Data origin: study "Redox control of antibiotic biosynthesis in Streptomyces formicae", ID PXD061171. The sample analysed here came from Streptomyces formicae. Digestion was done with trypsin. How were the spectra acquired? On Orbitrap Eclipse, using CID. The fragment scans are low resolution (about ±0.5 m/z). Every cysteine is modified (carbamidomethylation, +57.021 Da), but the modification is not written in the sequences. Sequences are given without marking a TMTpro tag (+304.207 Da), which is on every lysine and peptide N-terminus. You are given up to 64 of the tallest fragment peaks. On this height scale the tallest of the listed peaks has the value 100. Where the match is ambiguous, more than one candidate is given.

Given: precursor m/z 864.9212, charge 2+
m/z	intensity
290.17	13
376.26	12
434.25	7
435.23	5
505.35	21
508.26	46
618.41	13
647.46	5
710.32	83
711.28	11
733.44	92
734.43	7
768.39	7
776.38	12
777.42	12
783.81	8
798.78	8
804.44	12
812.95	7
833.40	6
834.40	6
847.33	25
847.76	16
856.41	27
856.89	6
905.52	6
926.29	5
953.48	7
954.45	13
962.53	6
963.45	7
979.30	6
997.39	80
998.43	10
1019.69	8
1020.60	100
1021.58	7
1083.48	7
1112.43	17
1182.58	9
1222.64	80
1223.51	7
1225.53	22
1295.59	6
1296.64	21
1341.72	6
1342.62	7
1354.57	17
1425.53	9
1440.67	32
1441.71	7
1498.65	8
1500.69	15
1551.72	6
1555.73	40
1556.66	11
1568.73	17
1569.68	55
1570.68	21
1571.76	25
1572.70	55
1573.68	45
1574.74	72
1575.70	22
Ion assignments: b1 (434.25), b3 (647.46), b4 (776.38), b5 (833.40), y9 (953.48), b6 (962.53), y12 (1295.59), b9 (1341.72), b10 (1440.67), b10 13C (1441.71)
Suggested sequence: ENVEGEYSEVGGR
Chance of being right: 90%
Mods: only the fixed ones
Calculated monoisotopic mass: 1727.8287 Da
Bonds covered: 7 of 12
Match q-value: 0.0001
Source protein: D-malate dehydrogenase (decarboxylating) (KY5_0979, A0A291Q3C4)
Residues: 131-143
Taxon: Streptomyces formicae
Residues whose order the peaks leave open: N2-V3, Y7-E9, G11-R13